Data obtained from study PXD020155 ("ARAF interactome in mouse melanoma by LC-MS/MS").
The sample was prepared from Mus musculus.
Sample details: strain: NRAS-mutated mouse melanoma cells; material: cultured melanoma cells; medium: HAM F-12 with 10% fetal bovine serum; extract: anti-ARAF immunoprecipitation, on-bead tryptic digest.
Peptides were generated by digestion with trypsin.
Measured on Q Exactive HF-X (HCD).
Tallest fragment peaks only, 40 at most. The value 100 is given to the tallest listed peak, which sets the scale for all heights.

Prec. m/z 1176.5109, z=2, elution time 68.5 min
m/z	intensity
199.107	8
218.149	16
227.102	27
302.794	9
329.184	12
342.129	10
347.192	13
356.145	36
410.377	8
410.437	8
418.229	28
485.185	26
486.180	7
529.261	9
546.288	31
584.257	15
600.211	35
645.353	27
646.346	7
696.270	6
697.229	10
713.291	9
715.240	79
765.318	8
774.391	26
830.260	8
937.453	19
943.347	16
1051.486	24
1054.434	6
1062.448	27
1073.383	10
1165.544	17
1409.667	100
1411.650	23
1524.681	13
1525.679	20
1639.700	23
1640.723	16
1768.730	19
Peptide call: LDPEEEDDPFNNYEVQAEAK
Reliability: 99%
Competing matches: none close
Elemental formula: C101H146N24O41; Precursor mass error: -0.2 ppm; Intensity explained: 85%; From protein: Calcineurin-binding protein cabin-1 (Cabin1, G3X8Q1); Protein positions: 425-444; Organism: Mus musculus; Observed mass: 2351.007 Da; Order not shown by the fragments: L1-D2, P3-E5, P9-F10, A19-K20
Annotation:
  218.15 y2
  347.19 y3
  418.23 y4
  546.29 y5
  645.35 y6
  774.39 y7
  937.45 y8
  1051.49 y9
  1165.54 y10
  1409.67 y12
  1524.68 y13
  1639.70 y14
  1768.73 y15
  1062.45 y18++
  584.26 b5
  713.29 b6
  943.35 b8
  329.18 y3-H2O
  529.26 y5-NH3
  199.11 internal PE-CO
  227.10 internal PE
  342.13 internal DPE
  356.15 internal PEE
  485.19 internal PEEE
  600.21 internal PEEED
  715.24 internal PEEEDD
  765.32 internal PFNNYE
  1525.68 y13 iso1